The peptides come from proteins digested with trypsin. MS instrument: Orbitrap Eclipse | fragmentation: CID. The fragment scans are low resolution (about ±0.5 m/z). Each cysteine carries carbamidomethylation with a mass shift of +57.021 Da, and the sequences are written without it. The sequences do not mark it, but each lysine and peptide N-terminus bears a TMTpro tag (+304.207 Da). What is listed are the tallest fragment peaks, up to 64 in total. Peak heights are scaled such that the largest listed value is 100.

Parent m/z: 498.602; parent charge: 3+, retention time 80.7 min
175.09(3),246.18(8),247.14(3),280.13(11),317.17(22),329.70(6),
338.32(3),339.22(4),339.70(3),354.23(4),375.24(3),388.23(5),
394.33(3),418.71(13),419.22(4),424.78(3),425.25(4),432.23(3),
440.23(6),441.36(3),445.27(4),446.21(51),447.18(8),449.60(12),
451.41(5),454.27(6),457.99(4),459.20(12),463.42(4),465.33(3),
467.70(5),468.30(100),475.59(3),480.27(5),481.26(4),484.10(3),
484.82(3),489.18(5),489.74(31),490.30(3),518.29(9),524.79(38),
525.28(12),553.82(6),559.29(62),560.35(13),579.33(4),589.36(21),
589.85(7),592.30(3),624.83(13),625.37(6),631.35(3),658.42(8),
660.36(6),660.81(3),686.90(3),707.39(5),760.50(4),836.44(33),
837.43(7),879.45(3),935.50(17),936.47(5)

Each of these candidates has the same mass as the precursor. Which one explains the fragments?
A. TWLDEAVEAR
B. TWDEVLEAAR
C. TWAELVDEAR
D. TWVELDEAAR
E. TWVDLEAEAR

Option: B; peptide: TWDEVLEAAR. Per candidate, the matched b and y ions number 5 for A, 14 for B, 7 for C, 6 for D and 6 for E.

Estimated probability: 0.99
Fragment annotation:
y1: 175.09
y2: 246.18
y3: 317.17
y4: 446.21
y5: 559.29
y5^2+: 280.13
y6: 658.42
y6^2+: 329.70
y7^2+: 394.33
b2: 592.30
b3: 707.39
b4: 836.44
b4^2+: 418.71
b5: 935.50
b5^2+: 468.30
b6^2+: 524.79
b7^2+: 589.36
b8^2+: 624.83
b9^2+: 660.36
b5-H2O^2+: 459.20
y4 iso1: 447.18
y5 iso1: 560.35
b4 iso1: 837.43
b5 iso1: 936.47